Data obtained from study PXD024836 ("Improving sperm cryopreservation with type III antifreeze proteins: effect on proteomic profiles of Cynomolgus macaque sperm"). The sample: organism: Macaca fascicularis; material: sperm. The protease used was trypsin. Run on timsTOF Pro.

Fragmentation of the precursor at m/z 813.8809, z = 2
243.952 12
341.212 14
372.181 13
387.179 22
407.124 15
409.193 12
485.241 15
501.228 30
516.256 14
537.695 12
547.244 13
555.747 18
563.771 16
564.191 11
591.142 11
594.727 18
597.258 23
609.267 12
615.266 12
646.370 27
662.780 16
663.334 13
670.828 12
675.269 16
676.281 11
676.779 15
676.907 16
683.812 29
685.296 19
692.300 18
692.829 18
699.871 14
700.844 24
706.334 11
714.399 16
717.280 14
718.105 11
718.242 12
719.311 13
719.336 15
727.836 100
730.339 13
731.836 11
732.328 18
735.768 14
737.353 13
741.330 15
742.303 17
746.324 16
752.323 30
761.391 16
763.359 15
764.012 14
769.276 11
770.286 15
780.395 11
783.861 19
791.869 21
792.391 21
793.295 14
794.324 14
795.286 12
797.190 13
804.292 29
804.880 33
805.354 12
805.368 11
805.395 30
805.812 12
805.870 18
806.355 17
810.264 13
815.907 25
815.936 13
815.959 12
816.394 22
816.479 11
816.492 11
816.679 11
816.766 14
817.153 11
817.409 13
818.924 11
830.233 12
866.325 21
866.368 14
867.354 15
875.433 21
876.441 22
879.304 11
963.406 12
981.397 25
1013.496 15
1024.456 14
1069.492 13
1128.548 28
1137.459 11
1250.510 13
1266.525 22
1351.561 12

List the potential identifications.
{"TAAQEGGHNDGVETIK": "99%"}

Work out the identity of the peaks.
| m/z | ion |
|---|---|
| 727.836 | y14²⁺ |
| 804.880 | precursor-H2O²⁺ |
| 501.228 | b5 |
| 752.323 | b8 |
| 683.812 | y13-NH3²⁺ |
| 646.370 | y6 |
| 981.397 | b10 |
| 597.258 | b7-H2O |
| 1266.525 | b13 |
| 876.441 | y8 isotope |
| 875.433 | y8 |
| 732.328 | b15-NH3²⁺ |
| 805.870 | precursor-NH3²⁺ isotope |
| 761.391 | y7 |
| 675.269 | b14-H2O²⁺ |
| 563.771 | y11²⁺ |
| 763.359 | y15²⁺ |
| 719.336 | y14-NH3²⁺ |
| 866.368 | b9 |
| 372.181 | b4 |
| 615.266 | b7 |
| 805.368 | precursor-NH3²⁺ |
| 731.836 | b15-H2O²⁺ |
| 1137.459 | b12 |

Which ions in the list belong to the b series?
b4, b5, b7, b8, b9, b10, b12 and b13.

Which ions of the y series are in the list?
y6, y7, y8, y11, y14 and y15.